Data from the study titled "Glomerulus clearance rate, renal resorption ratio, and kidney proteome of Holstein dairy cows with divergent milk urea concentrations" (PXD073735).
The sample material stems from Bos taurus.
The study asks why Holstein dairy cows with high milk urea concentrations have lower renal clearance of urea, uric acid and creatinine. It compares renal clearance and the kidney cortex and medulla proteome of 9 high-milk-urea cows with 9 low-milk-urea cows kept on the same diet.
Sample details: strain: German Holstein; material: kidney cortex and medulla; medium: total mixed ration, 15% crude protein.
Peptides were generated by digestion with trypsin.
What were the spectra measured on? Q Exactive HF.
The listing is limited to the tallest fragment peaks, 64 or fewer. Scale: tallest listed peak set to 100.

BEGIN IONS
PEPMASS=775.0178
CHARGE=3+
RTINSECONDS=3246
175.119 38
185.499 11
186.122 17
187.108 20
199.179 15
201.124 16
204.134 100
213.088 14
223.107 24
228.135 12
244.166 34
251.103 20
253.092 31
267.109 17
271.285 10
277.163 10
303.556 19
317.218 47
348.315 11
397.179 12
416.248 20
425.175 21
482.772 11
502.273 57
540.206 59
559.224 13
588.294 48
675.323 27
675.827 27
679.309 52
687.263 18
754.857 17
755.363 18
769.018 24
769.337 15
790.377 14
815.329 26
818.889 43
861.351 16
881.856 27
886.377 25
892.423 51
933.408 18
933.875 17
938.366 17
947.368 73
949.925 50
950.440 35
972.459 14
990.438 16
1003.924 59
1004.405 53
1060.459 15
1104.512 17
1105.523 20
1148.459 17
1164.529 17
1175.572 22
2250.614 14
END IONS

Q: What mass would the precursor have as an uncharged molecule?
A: 2322.032 Da, which is the difference m/z − 1.00728 multiplied by 3.

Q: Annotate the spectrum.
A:
204.134  y2
947.368  b18^2
1003.924  b19^2
540.206  b5
502.273  y9^2
679.309  y19^3
892.423  y17^2
949.925  y18^2
588.294  y11^2
317.218  y3
818.889  y16^2
253.092  HD internal
881.856  b17^2
815.329  b8
886.377  b9
769.018  precursor-H2O^3
1175.572  y11
425.175  b4
416.248  y7^2
187.108  y2-NH3
687.263  b6
755.363  y14^2+i
938.366  b18-H2O^2
186.122  y2-H2O
267.109  EH internal
1148.459  b11
754.857  y14^2
769.337  precursor-NH3^3
1060.459  b20^2
790.377  y15^2
397.179  a4

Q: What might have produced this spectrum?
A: TGEHDFGAAFDGDGDRNMILGK [confident, 99%]